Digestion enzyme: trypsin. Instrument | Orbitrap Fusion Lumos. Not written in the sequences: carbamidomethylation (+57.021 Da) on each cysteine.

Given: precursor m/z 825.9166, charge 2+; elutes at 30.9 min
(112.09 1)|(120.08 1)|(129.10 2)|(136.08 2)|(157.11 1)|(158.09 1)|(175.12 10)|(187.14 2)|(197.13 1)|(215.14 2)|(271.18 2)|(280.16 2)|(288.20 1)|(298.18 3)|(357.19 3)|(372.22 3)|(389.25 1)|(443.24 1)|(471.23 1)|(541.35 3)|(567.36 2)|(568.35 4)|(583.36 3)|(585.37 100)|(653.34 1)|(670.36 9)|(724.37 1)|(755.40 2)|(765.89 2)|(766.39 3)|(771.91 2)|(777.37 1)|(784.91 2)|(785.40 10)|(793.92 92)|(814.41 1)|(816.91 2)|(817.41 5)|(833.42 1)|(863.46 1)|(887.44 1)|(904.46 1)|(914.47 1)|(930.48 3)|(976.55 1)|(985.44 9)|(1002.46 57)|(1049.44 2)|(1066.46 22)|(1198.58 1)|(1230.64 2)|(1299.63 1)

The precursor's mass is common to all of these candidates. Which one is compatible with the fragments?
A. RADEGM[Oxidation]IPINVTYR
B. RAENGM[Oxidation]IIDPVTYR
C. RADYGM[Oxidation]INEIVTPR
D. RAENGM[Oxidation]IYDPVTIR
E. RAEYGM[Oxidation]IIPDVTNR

D, i.e. RAENGM[Oxidation]IYDPVTIR.

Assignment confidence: 99%
Labelled peaks:
175.12 y1
288.20 y2
389.25 y3
585.37 y5
863.46 y7
976.55 y8
357.19 b3
471.23 b4
1066.46 b9
157.11 y1-18
158.09 y1-17
271.18 y2-17
372.22 y3-17
567.36 y5-18
568.35 y5-17
1230.64 y11-64
724.37 b7-64
887.44 b8-64
1002.46 b9-64
1049.44 b9-17
1198.58 b11-64
1299.63 b12-64
443.24 a4
793.92 prec-64^2+
816.91 prec-18^2+
817.41 prec-17^2+
187.14 int(TI-28)
197.13 int(PV)
215.14 int(TI)
280.16 int(PVT-18)
298.18 int(PVT)
112.09 immonium R-17
136.08 immonium Y